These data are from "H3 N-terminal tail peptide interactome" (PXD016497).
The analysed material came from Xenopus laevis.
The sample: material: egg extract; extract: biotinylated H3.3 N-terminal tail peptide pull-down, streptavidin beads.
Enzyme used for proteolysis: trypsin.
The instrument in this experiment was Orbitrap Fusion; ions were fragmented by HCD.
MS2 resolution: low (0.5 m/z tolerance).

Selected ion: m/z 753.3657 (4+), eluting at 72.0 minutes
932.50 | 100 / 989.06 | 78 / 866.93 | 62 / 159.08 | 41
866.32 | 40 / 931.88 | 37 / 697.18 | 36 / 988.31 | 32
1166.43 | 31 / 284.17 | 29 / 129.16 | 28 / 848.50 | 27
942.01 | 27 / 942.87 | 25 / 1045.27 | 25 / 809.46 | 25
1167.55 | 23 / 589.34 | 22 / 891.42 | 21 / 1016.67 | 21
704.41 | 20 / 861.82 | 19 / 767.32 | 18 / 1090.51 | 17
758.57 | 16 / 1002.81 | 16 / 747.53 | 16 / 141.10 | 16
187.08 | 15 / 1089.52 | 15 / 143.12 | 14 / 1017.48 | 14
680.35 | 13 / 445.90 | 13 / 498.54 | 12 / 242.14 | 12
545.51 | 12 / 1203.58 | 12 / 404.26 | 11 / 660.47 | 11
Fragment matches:
159.08 → imm. W
187.08 → b2+
284.17 → b6++
445.90 → y6++
589.34 → y4+
680.35 → b7+
697.18 → b14-H2O++ or b14-NH3++
704.41 → y5+
767.32 → b8+
848.50 → b9-H2O+
866.32 → b9+
1016.67 → y16++
1090.51 → y8+
1166.43 → y19++
1203.58 → y9+
Best hit: ADSGVHLSVIDDSNEHMLTVWDWQKK, probability 0.90
Precursor mass error: +1.5 ppm
Intensity explained: 35%
Bonds covered: 11 of 25
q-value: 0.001